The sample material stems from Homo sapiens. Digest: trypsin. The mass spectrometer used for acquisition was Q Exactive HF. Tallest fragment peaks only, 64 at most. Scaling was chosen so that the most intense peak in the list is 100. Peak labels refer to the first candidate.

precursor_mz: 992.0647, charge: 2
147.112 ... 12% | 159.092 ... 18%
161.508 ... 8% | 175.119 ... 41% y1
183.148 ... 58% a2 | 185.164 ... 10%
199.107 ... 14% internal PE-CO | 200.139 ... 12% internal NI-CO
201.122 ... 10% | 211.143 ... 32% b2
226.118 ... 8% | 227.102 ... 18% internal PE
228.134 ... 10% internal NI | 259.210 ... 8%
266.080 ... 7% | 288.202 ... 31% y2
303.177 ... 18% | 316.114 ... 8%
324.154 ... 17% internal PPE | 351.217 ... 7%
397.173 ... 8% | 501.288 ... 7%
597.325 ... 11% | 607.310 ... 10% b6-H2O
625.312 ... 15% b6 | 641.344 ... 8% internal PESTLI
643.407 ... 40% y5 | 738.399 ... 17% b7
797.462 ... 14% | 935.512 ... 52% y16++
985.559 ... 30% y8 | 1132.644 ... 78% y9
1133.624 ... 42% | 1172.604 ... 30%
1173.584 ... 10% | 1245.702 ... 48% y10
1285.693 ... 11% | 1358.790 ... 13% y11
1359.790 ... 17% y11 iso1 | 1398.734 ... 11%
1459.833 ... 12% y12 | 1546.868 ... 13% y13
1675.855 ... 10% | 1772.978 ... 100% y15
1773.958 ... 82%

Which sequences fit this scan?
IPPESTLIFNIDLLEIR
Confidence: almost certain

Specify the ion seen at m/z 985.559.
The ion observed at m/z 985.559 is y8. It represents the last 8 residues (NIDLLEIR), charge 1+.

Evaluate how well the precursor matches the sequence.
Since the calculated m/z is 992.0617, the error works out to +3.0 ppm.

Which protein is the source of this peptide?
Peptidyl-prolyl cis-trans isomerase FKBP14 (FKBP14, Q9NWM8), residues 119 to 135.

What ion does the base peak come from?
m/z 1772.978 is y15: the last 15 residues (PESTLIFNIDLLEIR), charge 1+.